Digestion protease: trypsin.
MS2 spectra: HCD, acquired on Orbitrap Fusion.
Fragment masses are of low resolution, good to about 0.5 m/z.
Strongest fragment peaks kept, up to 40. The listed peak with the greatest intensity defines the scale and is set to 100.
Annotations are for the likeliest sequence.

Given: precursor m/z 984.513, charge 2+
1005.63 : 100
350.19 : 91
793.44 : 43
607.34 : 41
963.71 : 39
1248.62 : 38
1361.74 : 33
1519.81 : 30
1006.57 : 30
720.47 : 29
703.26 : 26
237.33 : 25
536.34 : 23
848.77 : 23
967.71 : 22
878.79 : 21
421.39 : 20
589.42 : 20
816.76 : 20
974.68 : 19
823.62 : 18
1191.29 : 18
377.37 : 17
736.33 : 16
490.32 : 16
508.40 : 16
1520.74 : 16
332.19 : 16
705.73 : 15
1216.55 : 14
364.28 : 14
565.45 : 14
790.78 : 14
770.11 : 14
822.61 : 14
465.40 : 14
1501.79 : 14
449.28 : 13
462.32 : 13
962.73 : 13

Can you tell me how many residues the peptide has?
Residue count: 19.

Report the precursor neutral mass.
The expression (m/z − 1.00728) × 2 evaluates to 1967.011 Da.

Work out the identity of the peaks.
1005.63  y9
350.19  b3
793.44  y7
607.34  b6
963.71  b10
1248.62  y12
1361.74  y13
1519.81  y15
1006.57  y9 iso1
720.47  b7
536.34  b5
878.79  y17^2
421.39  a4
589.42  b6-H2O
508.40  a5
1520.74  y15 iso1
332.19  b3-H2O
1501.79  y15-H2O
449.28  b4

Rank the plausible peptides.
LVHVSALGADPDSPSLYAR
Assignment confidence: 99%

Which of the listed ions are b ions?
b3, b4, b5, b6, b7 and b10.

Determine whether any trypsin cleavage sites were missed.
Zero missed sites.

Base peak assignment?
What appears at m/z 1005.63 is y9, namely the last 9 residues (PDSPSLYAR), charge 1+.